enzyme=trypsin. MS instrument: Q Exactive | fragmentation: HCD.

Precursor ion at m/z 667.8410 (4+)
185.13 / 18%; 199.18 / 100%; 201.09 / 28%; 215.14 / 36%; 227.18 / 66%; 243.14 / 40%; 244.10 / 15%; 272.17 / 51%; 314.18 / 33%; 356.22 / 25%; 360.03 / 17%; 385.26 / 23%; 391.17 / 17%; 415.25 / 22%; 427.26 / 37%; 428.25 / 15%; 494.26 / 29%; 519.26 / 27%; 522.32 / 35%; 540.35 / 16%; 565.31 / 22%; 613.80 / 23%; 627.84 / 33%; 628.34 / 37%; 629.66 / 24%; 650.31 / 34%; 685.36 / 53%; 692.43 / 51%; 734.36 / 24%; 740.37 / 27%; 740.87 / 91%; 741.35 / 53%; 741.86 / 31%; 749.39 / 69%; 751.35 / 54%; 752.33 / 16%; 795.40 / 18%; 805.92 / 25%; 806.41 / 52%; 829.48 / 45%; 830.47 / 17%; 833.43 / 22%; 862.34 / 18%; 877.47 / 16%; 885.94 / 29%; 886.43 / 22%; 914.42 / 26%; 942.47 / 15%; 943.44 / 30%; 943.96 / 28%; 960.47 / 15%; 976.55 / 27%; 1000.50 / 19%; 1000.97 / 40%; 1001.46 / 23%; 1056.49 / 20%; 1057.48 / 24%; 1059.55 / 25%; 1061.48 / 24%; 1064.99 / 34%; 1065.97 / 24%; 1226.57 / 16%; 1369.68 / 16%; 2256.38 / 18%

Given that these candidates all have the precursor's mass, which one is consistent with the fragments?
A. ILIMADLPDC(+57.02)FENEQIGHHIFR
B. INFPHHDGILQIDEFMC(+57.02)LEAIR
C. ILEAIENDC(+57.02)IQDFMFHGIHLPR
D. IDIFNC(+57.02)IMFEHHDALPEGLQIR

It is C, ILEAIENDC(+57.02)IQDFMFHGIHLPR. Matches among the b and y ions: 1 for A, 0 for B, 18 for C and 0 for D.

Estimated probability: 99%
Annotated peaks: 272.17 (y2), 385.26 (y3), 522.32 (y4), 692.43 (y6), 829.48 (y7), 415.25 (y7^2+), 976.55 (y8), 627.84 (y10^2+), 1369.68 (y11), 685.36 (y11^2+), 749.39 (y12^2+), 805.92 (y13^2+), 885.94 (y14^2+), 943.44 (y15^2+), 1064.99 (y17^2+), 227.18 (b2), 356.22 (b3), 427.26 (b4), 540.35 (b5), 740.37 (y12-18^2+), 740.87 (y12-17^2+), 1056.49 (y17-17^2+), 199.18 (a2), 185.13 (int(AI)), 201.09 (int(EA)), 215.14 (int(LE-28)), 243.14 (int(LE)), 244.10 (int(EN)), 628.34 (y10^2+ iso1)